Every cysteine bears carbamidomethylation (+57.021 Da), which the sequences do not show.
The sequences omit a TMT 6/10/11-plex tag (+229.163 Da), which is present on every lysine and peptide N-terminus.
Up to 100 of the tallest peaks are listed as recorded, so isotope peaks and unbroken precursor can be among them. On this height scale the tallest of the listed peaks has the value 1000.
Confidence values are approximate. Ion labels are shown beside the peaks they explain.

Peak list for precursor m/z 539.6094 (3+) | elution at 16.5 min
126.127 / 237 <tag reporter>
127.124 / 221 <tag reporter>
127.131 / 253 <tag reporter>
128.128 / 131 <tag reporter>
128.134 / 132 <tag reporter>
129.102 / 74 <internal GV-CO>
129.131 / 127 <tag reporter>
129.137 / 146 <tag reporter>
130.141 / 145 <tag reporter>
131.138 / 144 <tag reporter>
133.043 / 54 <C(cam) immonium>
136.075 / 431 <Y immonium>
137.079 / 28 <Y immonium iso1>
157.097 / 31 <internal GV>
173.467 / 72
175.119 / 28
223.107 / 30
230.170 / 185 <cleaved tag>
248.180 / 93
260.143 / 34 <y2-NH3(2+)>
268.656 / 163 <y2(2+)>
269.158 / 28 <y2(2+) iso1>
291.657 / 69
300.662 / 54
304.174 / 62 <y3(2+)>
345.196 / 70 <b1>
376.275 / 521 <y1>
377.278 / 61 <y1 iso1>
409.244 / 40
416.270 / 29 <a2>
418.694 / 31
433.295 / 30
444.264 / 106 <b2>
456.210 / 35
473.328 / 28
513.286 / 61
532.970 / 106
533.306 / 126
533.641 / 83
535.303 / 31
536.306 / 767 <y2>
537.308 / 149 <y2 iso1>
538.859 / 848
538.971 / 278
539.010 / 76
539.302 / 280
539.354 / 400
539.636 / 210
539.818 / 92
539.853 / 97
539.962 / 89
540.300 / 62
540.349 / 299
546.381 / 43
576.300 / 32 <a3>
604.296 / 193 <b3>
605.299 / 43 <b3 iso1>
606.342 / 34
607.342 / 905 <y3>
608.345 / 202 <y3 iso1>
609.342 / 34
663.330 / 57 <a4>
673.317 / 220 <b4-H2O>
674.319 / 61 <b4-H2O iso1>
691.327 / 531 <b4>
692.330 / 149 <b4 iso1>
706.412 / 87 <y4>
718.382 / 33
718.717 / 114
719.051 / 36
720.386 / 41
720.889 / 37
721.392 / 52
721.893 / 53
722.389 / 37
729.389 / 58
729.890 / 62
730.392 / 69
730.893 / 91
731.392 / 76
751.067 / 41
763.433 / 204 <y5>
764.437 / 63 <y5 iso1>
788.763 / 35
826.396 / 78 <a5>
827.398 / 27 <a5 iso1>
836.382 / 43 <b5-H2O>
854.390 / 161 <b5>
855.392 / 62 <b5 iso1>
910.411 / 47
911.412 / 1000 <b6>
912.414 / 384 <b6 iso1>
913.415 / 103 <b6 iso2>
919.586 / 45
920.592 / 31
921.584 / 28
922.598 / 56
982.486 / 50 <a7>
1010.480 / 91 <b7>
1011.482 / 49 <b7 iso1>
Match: DVCSYGVACK (prob. 99%)
Precursor error: -2.5 ppm; Intensity explained: 66%; Backbone bonds with an ion: 9 of 9; Taxon: Chaetomium thermophilum

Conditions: Sample: Thermochaetoides thermophila. Recorded for this sample: strain: CGMCC 3.17990; material: mycelium; medium: CCM medium; time: 3 days growth; temperature: 30, 50 and 55 °C mixed in one TMT set; fraction: 4. Digestion protease: trypsin. MS2 spectra: HCD, acquired on Q Exactive Plus.